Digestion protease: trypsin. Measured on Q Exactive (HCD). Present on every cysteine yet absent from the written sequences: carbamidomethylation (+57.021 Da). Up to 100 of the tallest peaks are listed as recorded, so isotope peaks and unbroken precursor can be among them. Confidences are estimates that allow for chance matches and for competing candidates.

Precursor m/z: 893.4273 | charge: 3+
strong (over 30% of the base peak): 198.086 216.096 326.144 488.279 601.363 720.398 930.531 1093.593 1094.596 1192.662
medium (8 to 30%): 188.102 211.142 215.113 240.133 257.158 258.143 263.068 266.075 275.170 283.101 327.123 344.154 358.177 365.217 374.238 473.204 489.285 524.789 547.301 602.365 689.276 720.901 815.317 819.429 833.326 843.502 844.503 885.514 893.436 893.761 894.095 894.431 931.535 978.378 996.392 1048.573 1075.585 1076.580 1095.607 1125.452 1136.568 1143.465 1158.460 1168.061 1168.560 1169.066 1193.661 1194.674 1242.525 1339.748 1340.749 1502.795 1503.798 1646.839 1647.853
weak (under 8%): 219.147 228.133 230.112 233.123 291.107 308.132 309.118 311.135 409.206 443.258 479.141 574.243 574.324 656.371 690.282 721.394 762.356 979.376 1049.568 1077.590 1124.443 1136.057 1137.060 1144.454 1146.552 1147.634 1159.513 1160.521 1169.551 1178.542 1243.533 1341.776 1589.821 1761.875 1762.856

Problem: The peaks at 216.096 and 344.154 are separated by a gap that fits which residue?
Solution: The residue matching the gap of 128.058 is glutamine (Q), residue mass 128.059.

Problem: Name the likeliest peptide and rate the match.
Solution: NTQPIM(+15.99)DTDGSYFVYSK(+114.03)LNVQK
Posterior probability: 90%

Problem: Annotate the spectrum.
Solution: y_2 = 275.170, y_3 = 374.238, y_4 = 488.279, y_5 = 601.363, y_6 = 843.502, y_7 = 930.531, y_8 = 1093.593, y_8^2 = 547.301, y_9 = 1192.662, y_10 = 1339.748, y_11 = 1502.795, y_12 = 1589.821, y_13 = 1646.839, y_14 = 1761.875, y_19^2 = 1168.061, b_2 = 216.096, b_3 = 344.154, y_2-18 = 257.158, y_2-17 = 258.143, y_8-18 = 1075.585, y_19-64^2 = 1136.057, b_2-18 = 198.086, b_3-18 = 326.144, b_11-18 = 1158.460, a_2 = 188.102, int(PI) = 211.142, int(LN) = 228.133, int(TQ) = 230.112, int(M(+15.99)D) = 263.068, int(PIM(+15.99)) = 358.177, int(PIM(+15.99)D) = 473.204, int(M(+15.99)DTD) = 479.141, int(PIM(+15.99)DTD) = 689.276, y_4 M+1 = 489.285, y_5 M+1 = 602.365, int(PIM(+15.99)DTD) M+1 = 690.282, y_6 M+1 = 844.503, y_7 M+1 = 931.535, y_8-18 M+1 = 1076.580, y_8-18 M+2 = 1077.590, y_8 M+1 = 1094.596, y_8 M+2 = 1095.607, y_19-64^2 M+1 = 1136.568, y_19-64^2 M+2 = 1137.060, y_19^2 M+1 = 1168.560, y_19^2 M+2 = 1169.066, y_9 M+1 = 1193.661, y_9 M+2 = 1194.674, y_10 M+1 = 1340.749, y_11 M+1 = 1503.798, y_13 M+1 = 1647.853